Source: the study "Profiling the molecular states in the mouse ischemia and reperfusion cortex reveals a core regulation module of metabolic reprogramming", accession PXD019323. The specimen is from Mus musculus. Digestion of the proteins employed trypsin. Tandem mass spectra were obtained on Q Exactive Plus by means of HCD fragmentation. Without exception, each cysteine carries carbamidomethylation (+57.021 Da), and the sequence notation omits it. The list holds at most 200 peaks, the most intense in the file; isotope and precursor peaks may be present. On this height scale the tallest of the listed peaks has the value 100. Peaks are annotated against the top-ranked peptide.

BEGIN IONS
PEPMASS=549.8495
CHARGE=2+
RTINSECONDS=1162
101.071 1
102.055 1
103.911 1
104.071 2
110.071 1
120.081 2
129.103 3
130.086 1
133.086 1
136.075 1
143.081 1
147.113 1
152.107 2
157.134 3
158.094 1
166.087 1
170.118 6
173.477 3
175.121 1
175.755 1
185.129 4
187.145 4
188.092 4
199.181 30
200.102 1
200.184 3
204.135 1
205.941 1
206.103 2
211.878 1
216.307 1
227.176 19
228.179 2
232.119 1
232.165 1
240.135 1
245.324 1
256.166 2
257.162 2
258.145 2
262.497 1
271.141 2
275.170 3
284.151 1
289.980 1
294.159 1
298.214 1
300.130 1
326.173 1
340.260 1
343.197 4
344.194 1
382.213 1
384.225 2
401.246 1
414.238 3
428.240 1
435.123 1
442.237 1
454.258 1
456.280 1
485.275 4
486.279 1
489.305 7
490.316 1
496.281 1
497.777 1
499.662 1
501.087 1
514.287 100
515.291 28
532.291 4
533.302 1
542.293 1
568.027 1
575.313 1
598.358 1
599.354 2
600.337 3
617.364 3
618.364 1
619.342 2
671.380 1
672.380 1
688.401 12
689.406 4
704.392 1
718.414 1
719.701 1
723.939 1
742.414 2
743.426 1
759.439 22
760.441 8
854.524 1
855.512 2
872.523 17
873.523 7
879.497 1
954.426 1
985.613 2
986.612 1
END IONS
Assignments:
199.18 a2
759.44 y6
227.18 b2
872.52 y7
688.40 y5
760.44 y6 13C
489.31 y3
873.52 y7 13C
343.20 internal QK[hydroxyisobutyryl]
689.41 y5 13C
485.28 internal AAQK[hydroxyisobutyryl]
185.13 internal IA
617.36 y4
275.17 y2
129.10 y1-H2O
157.13 internal IA-CO
414.24 internal AQK[hydroxyisobutyryl]
200.18 a2 13C
600.34 y4-NH3
599.35 y4-H2O
257.16 y2-H2O
271.14 internal AAQ
258.15 y2-NH3
742.41 y6-NH3
384.23 internal IAAQ
985.61 y8
228.18 b2 13C
256.17 internal IAA
340.26 b3
147.11 y1
130.09 y1-NH3
101.07 imm Q
618.36 y4 13C
298.21 internal LIA
486.28 internal AAQK[hydroxyisobutyryl] 13C
671.38 y5-NH3
200.10 internal AQ
986.61 y8 13C
542.29 internal AQK[hydroxyisobutyryl]Q
143.08 internal AA
ID: LLIAAQK[hydroxyisobutyryl]QK (strong)
Calculated monoisotopic mass: 1097.6808 Da; Precursor mass error: +3.3 ppm; Intensity explained: 48%; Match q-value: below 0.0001